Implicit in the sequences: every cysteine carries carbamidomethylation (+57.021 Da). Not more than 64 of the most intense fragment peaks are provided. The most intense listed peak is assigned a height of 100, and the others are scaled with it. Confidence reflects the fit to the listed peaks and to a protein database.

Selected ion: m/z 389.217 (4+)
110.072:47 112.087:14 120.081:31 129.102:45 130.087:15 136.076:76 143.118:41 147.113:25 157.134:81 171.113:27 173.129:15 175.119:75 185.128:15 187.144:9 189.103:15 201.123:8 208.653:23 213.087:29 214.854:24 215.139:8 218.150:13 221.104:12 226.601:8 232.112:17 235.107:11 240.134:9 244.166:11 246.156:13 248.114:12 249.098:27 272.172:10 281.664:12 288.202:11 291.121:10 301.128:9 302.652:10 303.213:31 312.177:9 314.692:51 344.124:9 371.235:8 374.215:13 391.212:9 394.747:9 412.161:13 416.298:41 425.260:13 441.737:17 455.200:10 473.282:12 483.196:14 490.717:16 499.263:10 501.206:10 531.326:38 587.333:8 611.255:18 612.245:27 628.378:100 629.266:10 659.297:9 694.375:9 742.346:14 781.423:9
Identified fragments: imm(H) at 110.07 | imm(R-NH3) at 112.09 | imm(Y) at 136.08 | a2 at 157.13 | y1 at 175.12 | b2 at 185.13 | y3++ at 208.65 | internal PD at 213.09 | internal YA at 235.11 | internal HY at 301.13 | y2 at 303.21 | y5++ at 314.69 | y6++ at 371.24 | y3 at 416.30 | internal HYAE at 501.21 | y4 at 531.33 | y5 at 628.38
Putative peptide: ALQHYAELPDIKR
Confidence: confident
Alternative assignments: n/a
PTMs: none; Elemental formula: C70H112N20O20; Matched intensity: 49%; Bonds covered: 7 of 12; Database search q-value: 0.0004; Neutral mass: 1552.839 Da; Order not shown by the fragments: A1-L2, Q3-E7

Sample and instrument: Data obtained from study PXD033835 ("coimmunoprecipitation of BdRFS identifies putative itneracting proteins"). Source organism: Brachypodium distachyon. Sample conditions: material: leaf; health: healthy; extract: co-immunoprecipitation eluate, in-gel trypsin digest. Proteins were cut into peptides with trypsin. The instrument was Q Exactive HF, and the fragmentation method was HCD.